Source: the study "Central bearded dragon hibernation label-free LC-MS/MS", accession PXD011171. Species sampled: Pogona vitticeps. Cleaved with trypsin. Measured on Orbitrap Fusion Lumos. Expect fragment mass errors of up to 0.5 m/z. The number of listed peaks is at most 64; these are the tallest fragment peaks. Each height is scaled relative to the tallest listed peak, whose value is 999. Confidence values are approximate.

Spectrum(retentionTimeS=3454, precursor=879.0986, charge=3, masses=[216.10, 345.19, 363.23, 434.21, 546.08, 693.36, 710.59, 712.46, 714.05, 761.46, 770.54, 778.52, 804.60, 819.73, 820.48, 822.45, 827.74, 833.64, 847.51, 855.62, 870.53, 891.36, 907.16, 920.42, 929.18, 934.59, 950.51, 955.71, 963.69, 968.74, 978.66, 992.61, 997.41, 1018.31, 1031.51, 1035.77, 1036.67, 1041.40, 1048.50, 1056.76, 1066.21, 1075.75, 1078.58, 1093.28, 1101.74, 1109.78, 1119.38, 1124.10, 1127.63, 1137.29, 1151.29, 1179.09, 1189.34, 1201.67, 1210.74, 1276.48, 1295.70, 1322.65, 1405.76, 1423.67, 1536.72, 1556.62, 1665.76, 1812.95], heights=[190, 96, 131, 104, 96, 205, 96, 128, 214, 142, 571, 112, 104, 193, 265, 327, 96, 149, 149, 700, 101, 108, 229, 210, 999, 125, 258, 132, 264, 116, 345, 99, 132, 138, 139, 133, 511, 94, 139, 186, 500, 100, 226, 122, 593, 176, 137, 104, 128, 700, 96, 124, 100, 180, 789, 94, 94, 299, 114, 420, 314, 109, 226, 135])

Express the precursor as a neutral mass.
2634.274 Da, obtained as 3 × (m/z − 1.00728).

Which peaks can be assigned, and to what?
1210.74 y21²⁺, 1137.29 y20²⁺, 1101.74 y19²⁺, 770.54 b14-H2O²⁺, 1036.67 b18-H2O²⁺, 1066.21 y18²⁺, 1423.67 y12, 822.45 y7, 1536.72 y13, 1322.65 y11, 950.51 y8, 907.16 y15²⁺, 1665.76 y14, 1078.58 y9, 693.36 y6, 216.10 b2, 1201.67 y21-H2O²⁺, 1109.78 b19²⁺, 833.64 y14²⁺, 1812.95 y15, 363.23 b3, 712.46 y12²⁺, 434.21 b4, 345.19 b3-H2O

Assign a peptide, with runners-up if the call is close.
SKFAAGFNFELTDEQKEFQATAR [very high]

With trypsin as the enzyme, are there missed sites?
Yes: after K2 and K16 (2 in all).

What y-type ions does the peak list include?
y6, y7, y8, y9, y11, y12, y13, y14, y15, y18, y19, y20 and y21.